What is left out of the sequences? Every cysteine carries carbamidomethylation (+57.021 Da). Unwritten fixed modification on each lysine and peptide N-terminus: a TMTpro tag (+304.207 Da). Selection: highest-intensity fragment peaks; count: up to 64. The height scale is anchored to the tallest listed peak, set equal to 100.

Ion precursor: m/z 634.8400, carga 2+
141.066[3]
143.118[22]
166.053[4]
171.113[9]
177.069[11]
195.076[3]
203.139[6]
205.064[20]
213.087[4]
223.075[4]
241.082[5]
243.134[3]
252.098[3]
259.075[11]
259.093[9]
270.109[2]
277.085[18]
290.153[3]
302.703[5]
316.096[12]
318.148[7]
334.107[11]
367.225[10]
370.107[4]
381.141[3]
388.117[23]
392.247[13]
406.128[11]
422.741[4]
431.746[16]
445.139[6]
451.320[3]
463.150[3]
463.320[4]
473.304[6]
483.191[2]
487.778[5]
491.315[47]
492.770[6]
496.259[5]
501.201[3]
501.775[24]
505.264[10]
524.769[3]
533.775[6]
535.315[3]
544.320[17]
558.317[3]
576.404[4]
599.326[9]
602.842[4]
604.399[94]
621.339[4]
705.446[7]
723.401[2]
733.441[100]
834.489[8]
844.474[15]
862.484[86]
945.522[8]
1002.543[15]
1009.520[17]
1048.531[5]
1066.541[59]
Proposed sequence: SVLEEM[Oxidation]GLA
Probability correct: 0.99
PTMs: oxidation on M6; Calculated monoisotopic mass: 1267.6654 Da; Matched intensity: 79%; Backbone bonds with an ion: 7 of 8; Organism: Mus musculus; Order taken from the database: L8-A9
Annotation:
733.44 b(4)
604.40 b(3)
862.48 b(5)
1066.54 b(7)
491.32 b(2)
388.12 internal-EEM[Oxidation]-H2O
143.12 internal-GL-CO
205.06 internal-M[Oxidation]G
277.09 internal-EM[Oxidation]
1009.52 b(6)
844.47 b(5)-H2O
1002.54 b(7)-CH4SO
392.25 b(1)
316.10 internal-EM[Oxidation]G-H2O
406.13 internal-EEM[Oxidation]
177.07 internal-M[Oxidation]G-CO
259.08 internal-EM[Oxidation]-H2O
334.11 internal-EM[Oxidation]G
259.09 internal-EE
171.11 internal-GL
945.52 b(6)-CH4SO
834.49 a(5)
318.15 internal-M[Oxidation]GL
705.45 a(4)
473.30 b(2)-H2O
203.14 y(2)
1048.53 b(7)-H2O
241.08 internal-EE-H2O
463.32 a(2)
576.40 a(3)
602.84 parent-CH4SO(2+)
243.13 internal-LE
463.15 internal-EEM[Oxidation]G

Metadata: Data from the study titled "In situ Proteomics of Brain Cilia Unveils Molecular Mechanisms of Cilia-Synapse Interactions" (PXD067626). Source organism: Mus musculus. Protein digestion was performed with trypsin. Fragmentation was done with HCD.